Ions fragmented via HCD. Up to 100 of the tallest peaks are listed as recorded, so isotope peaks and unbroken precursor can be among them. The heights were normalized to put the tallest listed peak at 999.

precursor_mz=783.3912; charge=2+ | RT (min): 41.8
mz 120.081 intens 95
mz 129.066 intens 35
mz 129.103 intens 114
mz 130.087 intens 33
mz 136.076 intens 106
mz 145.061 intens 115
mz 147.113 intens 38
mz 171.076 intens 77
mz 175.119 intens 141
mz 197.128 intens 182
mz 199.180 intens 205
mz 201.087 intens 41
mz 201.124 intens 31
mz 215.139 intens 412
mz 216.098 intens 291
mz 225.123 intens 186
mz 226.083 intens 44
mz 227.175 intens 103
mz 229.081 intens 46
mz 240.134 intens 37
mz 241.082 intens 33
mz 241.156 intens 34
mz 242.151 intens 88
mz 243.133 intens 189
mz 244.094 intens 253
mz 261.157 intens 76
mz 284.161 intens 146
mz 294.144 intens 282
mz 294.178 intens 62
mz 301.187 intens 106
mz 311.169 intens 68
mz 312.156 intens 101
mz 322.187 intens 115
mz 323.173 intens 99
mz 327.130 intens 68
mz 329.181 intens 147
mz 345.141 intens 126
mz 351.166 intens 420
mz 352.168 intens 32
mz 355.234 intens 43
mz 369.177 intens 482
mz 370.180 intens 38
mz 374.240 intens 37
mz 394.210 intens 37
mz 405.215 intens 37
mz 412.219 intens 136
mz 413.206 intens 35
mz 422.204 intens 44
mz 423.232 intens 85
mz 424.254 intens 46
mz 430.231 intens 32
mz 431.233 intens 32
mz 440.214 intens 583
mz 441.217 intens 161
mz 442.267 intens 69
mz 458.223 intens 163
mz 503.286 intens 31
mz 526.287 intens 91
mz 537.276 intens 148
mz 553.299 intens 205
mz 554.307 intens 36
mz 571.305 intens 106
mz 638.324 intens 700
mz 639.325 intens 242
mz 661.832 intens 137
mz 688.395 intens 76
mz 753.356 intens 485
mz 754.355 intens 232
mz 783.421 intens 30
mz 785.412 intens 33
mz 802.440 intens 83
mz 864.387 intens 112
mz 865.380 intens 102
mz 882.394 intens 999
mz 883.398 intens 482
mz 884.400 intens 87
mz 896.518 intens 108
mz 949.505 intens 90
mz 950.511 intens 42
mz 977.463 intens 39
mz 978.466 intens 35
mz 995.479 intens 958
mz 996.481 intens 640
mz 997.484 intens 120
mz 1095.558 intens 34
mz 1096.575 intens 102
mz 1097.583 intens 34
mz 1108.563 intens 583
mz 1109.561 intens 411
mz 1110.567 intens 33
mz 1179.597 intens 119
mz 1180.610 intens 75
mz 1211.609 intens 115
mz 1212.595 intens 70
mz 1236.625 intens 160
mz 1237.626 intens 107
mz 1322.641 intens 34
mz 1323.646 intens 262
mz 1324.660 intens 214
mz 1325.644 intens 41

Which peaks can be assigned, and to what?
| m/z | ion |
|---|---|
| 175.119 | y1 |
| 322.187 | y2 |
| 423.232 | y3 |
| 537.276 | y4 |
| 638.324 | y5 |
| 753.356 | y6 |
| 882.394 | y7 |
| 995.479 | y8 |
| 1108.563 | y9 |
| 1179.597 | y10 |
| 1236.625 | y11 |
| 1323.646 | y12 |
| 243.133 | b2 |
| 458.223 | b5 |
| 571.305 | b6 |
| 864.387 | y7-H2O |
| 865.380 | y7-NH3 |
| 977.463 | y8-H2O |
| 225.123 | b2-H2O |
| 312.156 | b3-H2O |
| 369.177 | b4-H2O |
| 440.214 | b5-H2O |
| 553.299 | b6-H2O |
| 215.139 | a2 |
| 430.231 | a5 |
| 129.066 | internal GA |
| 145.061 | internal SG |
| 199.180 | internal LL-CO |
| 201.124 | internal LS |
| 216.098 | internal TN |
| 227.175 | internal LL |
| 242.151 | internal GAL |
| 329.181 | internal LSGA |
| 355.234 | internal GALL |
| 120.081 | immonium F |
| 370.180 | b4-H2O iso1 |
| 441.217 | b5-H2O iso1 |
| 554.307 | b6-H2O iso1 |
| 639.325 | y5 iso1 |
| 754.355 | y6 iso1 |
| 883.398 | y7 iso1 |
| 884.400 | y7 iso2 |
| 978.466 | y8-H2O iso1 |
| 996.481 | y8 iso1 |
| 997.484 | y8 iso2 |
| 1109.561 | y9 iso1 |
| 1110.567 | y9 iso2 |
| 1180.610 | y10 iso1 |
| 1237.626 | y11 iso1 |
| 1324.660 | y12 iso1 |

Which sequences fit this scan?
ELSGALLEDTNTFR (99%)

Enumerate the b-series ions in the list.
b2, b5 and b6.

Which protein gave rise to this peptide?
Smad nuclear-interacting protein 1 (SNIP1, Q8TAD8), residues 227 to 240.

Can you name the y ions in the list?
y1, y2, y3, y4, y5, y6, y7, y8, y9, y10, y11 and y12.